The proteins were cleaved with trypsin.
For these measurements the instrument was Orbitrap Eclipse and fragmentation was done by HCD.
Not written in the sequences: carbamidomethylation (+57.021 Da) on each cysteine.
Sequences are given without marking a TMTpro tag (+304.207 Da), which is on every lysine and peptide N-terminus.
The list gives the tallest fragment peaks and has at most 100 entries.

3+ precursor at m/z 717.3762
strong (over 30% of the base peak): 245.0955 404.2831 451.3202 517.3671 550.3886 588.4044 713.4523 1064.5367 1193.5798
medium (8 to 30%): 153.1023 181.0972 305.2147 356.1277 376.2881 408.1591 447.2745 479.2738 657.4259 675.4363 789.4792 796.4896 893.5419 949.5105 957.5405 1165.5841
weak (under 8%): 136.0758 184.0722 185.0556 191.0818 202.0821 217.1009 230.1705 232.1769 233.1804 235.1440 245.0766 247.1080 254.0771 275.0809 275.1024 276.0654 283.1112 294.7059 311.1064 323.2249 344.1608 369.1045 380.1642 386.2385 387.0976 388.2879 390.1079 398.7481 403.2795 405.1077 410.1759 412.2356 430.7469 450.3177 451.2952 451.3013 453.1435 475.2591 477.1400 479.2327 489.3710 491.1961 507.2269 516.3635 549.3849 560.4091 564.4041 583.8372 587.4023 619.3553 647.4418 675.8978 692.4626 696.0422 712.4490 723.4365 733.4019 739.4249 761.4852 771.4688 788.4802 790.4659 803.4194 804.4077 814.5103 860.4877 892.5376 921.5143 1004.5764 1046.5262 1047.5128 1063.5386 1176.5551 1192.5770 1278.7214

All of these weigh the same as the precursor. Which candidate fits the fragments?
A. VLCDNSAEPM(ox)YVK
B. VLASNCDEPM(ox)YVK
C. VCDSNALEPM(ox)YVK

Result: B, VLASNCDEPM(ox)YVK. Match counts for b and y ions: 11 for A, 15 for B and 10 for C.

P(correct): 0.99
Peak annotations:
Imm-Y: 136.0758
SN-H2O internal: 184.0722
SN internal: 202.0821
PM(ox)-CO internal: 217.1009
DE internal: 245.0766
PM(ox) internal: 245.0955
NC internal: 275.0809
CD internal: 276.0654
M(ox)Y-CO internal: 283.1112
cleaved tag: 305.2147
M(ox)Y internal: 311.1064
a1+: 376.2881
CDE-H2O internal: 387.0976
NCD internal: 390.1079
y4-CH4SO++: 398.7481
b1+: 404.2831
CDE internal: 405.1077
PM(ox)Y internal: 408.1591
M(ox)YV internal: 410.1759
y4++: 430.7469
y5-CH4SO++: 447.2745
y1+: 451.3202
SNCD internal: 477.1400
y5++: 479.2738
a2+: 489.3710
PM(ox)YV internal: 507.2269
b2+: 517.3671
y2+: 550.3886
a3+: 560.4091
b3+: 588.4044
a4+: 647.4418
b4-H2O+: 657.4259
b4+: 675.4363
precursor-CH4SO+++: 696.0422
y3+: 713.4523
a5+: 761.4852
b5-H2O+: 771.4688
b5+: 789.4792
y4-CH4SO+: 796.4896
y4+: 860.4877
y5-CH4SO+: 893.5419
a6+: 921.5143
b6+: 949.5105
y5+: 957.5405
b7-H2O+: 1046.5262
b7-NH3+: 1047.5128
b7+: 1064.5367
a8+: 1165.5841
b8-NH3+: 1176.5551
b8+: 1193.5798